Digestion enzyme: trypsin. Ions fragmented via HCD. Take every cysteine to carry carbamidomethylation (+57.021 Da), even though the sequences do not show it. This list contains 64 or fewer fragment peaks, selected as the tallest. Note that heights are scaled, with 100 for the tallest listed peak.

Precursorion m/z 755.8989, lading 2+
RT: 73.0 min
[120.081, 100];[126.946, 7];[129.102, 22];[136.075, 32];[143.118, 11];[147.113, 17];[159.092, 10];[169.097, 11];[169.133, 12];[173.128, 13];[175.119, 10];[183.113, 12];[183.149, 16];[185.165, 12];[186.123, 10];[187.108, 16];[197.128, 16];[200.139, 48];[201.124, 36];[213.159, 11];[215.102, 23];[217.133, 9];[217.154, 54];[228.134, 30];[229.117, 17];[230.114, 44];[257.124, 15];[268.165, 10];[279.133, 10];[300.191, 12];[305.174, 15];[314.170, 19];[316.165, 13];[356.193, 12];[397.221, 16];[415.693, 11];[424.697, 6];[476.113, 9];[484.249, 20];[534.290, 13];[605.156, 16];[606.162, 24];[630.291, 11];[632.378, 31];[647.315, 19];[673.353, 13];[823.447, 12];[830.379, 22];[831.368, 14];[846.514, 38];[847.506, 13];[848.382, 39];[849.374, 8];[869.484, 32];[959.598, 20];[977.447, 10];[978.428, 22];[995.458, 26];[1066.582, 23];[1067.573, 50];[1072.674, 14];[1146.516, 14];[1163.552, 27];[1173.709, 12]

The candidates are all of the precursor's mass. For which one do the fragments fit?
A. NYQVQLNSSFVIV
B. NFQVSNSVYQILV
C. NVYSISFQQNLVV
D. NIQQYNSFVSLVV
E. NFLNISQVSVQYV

D, namely NIQQYNSFVSLVV.

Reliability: 99%
Peak assignments: 120.081 -> imm(F) | 136.075 -> imm(Y) | 200.139 -> a2 | 217.154 -> y2 | 228.134 -> b2 | 300.191 -> internal VSL | 356.193 -> b3 | 484.249 -> b4 | 630.291 -> b5-17 | 647.315 -> b5 | 830.379 -> b7-18 | 831.368 -> b7-17 | 848.382 -> b7 | 977.447 -> b8-18 | 978.428 -> b8-17 | 995.458 -> b8 | 1163.552 -> b10-18